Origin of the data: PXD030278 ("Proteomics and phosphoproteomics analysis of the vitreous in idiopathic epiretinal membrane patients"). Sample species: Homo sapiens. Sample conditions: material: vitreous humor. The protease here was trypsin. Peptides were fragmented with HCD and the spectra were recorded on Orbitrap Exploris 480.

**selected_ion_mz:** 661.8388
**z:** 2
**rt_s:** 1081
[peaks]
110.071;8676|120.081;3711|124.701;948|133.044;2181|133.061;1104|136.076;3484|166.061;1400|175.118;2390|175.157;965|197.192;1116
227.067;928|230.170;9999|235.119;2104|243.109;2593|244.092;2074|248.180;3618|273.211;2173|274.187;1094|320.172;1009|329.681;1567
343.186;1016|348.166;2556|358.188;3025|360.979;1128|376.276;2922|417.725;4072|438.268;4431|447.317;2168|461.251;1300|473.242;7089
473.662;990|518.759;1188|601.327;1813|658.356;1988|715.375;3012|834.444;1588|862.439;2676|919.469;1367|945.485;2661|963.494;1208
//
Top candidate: (+229.16)-AHYGGFTVQN
Confidence in the match: 99%
PTMs: a TMT 6/10/11-plex tag on the N-terminus; Calculated monoisotopic mass: 1321.6618 Da; Mass error: +1.0 ppm; Explained intensity: 62%; Cleavages seen: 7 of 9; From protein: Fibrinogen beta chain (FGB, P02675); Protein positions: 354-363; Taxon: Homo sapiens
Annotation: {"110.071": "imm. H", "120.081": "imm. F", "133.061": "y1", "136.076": "imm. Y", "230.170": "tag ion", "243.109": "y2-H2O", "244.092": "y2-NH3", "273.211": "a1", "358.188": "b5 2+", "438.268": "b2", "473.242": "b7-H2O 2+", "601.327": "b3", "658.356": "b4", "715.375": "b5", "834.444": "a6", "862.439": "b6", "945.485": "b7-H2O", "963.494": "b7"}